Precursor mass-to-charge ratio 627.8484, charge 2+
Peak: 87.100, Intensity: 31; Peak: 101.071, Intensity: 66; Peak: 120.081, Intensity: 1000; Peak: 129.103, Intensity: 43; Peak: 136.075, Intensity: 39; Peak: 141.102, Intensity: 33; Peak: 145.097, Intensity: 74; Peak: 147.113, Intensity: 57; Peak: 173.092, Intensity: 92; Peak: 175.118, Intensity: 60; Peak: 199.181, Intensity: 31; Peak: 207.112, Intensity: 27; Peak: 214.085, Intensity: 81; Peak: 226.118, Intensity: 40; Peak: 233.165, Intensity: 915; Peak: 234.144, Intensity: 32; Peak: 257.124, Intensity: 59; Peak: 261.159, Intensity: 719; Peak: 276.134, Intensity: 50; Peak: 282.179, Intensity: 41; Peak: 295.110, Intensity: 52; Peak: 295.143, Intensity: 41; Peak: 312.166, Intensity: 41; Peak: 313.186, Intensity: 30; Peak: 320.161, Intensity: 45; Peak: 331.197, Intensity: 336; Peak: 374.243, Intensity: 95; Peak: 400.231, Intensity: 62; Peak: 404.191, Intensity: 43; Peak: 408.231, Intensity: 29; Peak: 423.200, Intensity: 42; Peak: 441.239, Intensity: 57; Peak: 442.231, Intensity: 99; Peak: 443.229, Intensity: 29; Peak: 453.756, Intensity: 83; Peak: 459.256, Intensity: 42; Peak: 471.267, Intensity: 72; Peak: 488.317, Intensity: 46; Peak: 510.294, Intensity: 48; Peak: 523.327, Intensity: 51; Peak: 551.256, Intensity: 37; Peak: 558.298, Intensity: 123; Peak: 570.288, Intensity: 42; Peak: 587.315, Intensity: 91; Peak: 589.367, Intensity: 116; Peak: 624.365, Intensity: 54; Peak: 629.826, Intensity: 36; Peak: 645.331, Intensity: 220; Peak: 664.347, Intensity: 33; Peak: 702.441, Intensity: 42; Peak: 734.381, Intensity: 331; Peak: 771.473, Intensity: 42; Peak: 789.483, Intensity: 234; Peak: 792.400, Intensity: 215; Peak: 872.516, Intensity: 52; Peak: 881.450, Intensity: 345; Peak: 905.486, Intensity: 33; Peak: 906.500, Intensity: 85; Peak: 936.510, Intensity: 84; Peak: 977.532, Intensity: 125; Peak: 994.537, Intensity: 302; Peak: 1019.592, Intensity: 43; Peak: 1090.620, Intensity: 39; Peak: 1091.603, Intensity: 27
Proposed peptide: FLLFFQQPSK
Posterior probability: 99%
PTMs: none
Mass error: +1.1 ppm
Intensity explained: 64%
Bond coverage: 8 of 9
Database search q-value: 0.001
Order taken from the database: F1-L2
Explained peaks:
  147.11 y1
  234.14 y2
  331.20 y3
  459.26 y4
  587.32 y5
  734.38 y6
  881.45 y7
  994.54 y8
  261.16 b2
  374.24 b3
  129.10 y1-H2O
  313.19 y3-H2O
  442.23 y4-NH3
  570.29 y5-NH3
  233.17 a2
  226.12 internal-QP
  257.12 internal-QQ
  276.13 internal-FQ
  295.14 internal-FF
  404.19 internal-FQQ
  408.23 internal-LFF
  423.20 internal-FFQ
  551.26 internal-FFQQ
  101.07 imm. Q
  120.08 imm. F

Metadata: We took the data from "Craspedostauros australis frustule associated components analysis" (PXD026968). The sample analysed here came from Craspedostauros australis. Sample conditions: material: frustule (cell wall) extract. For digestion, trypsin was used. Instrument of acquisition: Q Exactive HF.